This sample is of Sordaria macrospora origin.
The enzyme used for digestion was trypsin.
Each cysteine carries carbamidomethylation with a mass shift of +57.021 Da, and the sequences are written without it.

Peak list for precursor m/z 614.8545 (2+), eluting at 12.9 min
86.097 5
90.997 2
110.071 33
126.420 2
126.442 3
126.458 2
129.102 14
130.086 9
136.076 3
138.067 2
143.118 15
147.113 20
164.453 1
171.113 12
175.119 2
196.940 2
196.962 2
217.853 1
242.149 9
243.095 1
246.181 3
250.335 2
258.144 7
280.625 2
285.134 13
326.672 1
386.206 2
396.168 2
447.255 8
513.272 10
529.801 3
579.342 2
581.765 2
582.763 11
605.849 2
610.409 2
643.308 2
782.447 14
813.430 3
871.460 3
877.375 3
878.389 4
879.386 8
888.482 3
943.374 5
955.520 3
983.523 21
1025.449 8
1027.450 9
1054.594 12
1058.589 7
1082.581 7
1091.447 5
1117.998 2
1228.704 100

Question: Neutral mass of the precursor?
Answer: 1227.694 Da; that is (m/z − 1.00728) times 2.

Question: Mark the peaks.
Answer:
mz,ion
147.113,y(1) +K
246.181,y(2) +V
447.255,y(4) +SN
888.482,y(8)
1058.589,y(10) +AV
529.801,y(10)^2
579.342,y(11)^2 +V
171.113,b(2) +AV
242.149,b(3) +A
610.409,b(6) +VLR
782.447,b(8) +GD
983.523,b(10) +SN
1082.581,b(11) +V
129.102,y(1)-H2O
130.086,y(1)-NH3
871.460,y(8)-NH3
143.118,a(2)
1054.594,a(11)
605.849,precursor-H2O^2
1228.704,precursor
86.097,L/I immonium

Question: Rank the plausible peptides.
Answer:
1. AVAVLRGDSNVK | almost certain

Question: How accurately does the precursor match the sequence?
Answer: Calc. m/z 614.8540, error +0.7 ppm.

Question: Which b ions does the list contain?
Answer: b2, b3, b6, b8, b10 and b11.